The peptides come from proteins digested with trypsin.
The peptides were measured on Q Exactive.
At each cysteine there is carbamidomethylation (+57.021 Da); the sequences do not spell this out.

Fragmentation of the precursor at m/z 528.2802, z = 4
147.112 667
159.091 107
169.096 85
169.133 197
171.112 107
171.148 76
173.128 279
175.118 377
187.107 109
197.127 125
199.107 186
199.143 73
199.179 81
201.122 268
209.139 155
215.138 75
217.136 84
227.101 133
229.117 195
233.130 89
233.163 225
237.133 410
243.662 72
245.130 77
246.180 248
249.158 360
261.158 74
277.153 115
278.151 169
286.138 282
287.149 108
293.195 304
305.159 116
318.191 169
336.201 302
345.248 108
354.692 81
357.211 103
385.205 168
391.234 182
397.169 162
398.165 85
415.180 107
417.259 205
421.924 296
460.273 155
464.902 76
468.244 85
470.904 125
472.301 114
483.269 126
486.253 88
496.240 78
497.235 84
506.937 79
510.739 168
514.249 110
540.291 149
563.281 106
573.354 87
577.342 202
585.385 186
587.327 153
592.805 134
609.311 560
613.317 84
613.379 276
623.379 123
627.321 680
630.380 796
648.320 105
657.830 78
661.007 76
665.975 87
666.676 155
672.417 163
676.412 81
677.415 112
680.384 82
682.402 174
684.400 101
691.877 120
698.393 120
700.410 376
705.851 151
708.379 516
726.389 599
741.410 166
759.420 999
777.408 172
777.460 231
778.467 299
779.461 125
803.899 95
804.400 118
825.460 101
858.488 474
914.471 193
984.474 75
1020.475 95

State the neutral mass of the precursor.
Evaluating 4 × (m/z − 1.00728) gives 2109.092 Da.

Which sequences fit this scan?
LFRPVSPEGNVHTLGDLMK (prob. 90%)

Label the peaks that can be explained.
147.112 y1+; 233.163 a2+; 261.158 b2+; 278.151 y2+; 286.138 LGD internal; 391.234 y3+; 398.165 PEGN internal; 417.259 b3+; 470.904 y13+++; 497.235 PEGNV internal; 563.281 y5+; 585.385 a5+; 592.805 y11++; 613.379 b5+; 648.320 y12-H2O++; 672.417 a6+; 682.402 b6-H2O+; 700.410 b6+; 705.851 y13++; 777.408 y7+; 914.471 y8+
Probable second peptide in the scan: HVVFGSVVEGLDVVK (3+), giving 237.133 b2+; 246.180 y2+; 336.201 b3+; 345.248 y3+; 460.273 y4+; 483.269 b4+; 540.291 b5+; 573.354 y5+; 627.321 b6+; 630.380 y6+; 726.389 b7+; 759.420 y7+; 825.460 b8+; 858.488 y8+